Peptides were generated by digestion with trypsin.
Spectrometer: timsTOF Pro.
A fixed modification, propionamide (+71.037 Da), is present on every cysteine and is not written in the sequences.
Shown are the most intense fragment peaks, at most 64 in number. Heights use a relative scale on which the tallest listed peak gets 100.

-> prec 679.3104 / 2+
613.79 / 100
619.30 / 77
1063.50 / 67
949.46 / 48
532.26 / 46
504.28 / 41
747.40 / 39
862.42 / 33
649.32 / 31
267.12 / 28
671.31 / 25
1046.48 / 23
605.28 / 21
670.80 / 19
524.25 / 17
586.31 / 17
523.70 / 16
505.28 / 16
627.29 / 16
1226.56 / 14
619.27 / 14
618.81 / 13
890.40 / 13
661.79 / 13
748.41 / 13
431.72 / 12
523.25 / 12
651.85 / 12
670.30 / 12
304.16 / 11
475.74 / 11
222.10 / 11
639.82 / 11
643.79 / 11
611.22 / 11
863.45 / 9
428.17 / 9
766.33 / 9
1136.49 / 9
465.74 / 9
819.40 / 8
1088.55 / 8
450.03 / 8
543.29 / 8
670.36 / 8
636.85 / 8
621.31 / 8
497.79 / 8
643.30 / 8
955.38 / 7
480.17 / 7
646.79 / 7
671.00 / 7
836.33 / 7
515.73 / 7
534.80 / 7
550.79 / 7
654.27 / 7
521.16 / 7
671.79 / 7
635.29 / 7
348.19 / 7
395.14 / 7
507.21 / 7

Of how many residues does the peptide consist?
11 residues.

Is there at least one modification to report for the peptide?
None.

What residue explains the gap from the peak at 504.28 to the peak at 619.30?
The gap amounts to 115.02; the matching residue is aspartate (D) at residue mass 115.03.

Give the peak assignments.
304.16 y2 +ER; 504.28 y4 +TV; 619.30 y5 +D; 747.40 y6 +K; 862.42 y7 +D; 431.72 y7++; 949.46 y8 +S; 1063.50 y9 +N; 532.26 y9++; 1226.56 y10 +Y; 613.79 y10++; 611.22 b5; 955.38 b8 +KDT; 1046.48 y9-NH3; 523.25 y9-H2O++; 605.28 y10-NH3++; 836.33 b7-H2O; 267.12 a2; 670.30 parent-H2O++; 670.80 parent-NH3++; 480.17 int YNSD

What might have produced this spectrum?
MYNSDKDTVER
How sure: very high, 99%

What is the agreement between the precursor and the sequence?
The error is +6.1 ppm, given a calculated m/z of 679.3063.

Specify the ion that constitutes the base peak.
The ion observed at m/z 613.79 is y10++. It represents the last 10 residues (YNSDKDTVER), charge 2+.

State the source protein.
Kinesin-like protein KIF1A (KIF1A, Q12756), residues 1606 to 1616.